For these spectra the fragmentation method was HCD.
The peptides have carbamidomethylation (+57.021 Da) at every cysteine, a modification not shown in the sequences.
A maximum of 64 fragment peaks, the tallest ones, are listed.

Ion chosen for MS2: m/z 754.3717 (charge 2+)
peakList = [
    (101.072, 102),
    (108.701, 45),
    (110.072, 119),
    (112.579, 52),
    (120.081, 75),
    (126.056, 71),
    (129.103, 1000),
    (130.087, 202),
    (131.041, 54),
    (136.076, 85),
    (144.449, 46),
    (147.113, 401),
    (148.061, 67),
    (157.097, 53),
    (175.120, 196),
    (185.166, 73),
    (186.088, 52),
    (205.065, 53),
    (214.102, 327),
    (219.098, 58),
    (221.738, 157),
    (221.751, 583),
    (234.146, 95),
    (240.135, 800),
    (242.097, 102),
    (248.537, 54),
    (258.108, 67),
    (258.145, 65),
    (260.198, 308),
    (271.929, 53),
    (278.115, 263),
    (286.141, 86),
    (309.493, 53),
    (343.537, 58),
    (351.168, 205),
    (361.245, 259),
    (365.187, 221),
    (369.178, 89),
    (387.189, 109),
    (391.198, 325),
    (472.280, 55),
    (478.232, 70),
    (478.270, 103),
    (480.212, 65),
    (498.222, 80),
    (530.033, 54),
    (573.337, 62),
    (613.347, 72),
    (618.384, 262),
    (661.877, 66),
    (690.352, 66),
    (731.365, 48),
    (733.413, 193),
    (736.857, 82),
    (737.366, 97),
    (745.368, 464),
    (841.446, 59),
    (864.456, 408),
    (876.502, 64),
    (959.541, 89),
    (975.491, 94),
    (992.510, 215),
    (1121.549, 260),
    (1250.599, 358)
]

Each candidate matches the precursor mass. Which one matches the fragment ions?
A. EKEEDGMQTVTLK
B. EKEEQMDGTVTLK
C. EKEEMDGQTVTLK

Option B: EKEEQMDGTVTLK. Totals of matched b and y ions: 8 for A, 11 for B and 8 for C.

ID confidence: 0.99
Ion assignments: {"101.072": "Imm-Q", "129.103": "y(1)-H2O", "130.087": "y(1)-NH3", "147.113": "y(1)", "240.135": "b(2)-H2O", "258.108": "EQ internal", "258.145": "b(2)", "260.198": "y(2)", "361.245": "y(3)", "369.178": "b(3)-H2O", "387.189": "b(3)", "498.222": "b(4)-H2O", "618.384": "y(6)", "733.413": "y(7)", "745.368": "precursor-H2O++", "864.456": "y(8)", "975.491": "y(9)-NH3", "992.510": "y(9)", "1121.549": "y(10)", "1250.599": "y(11)"}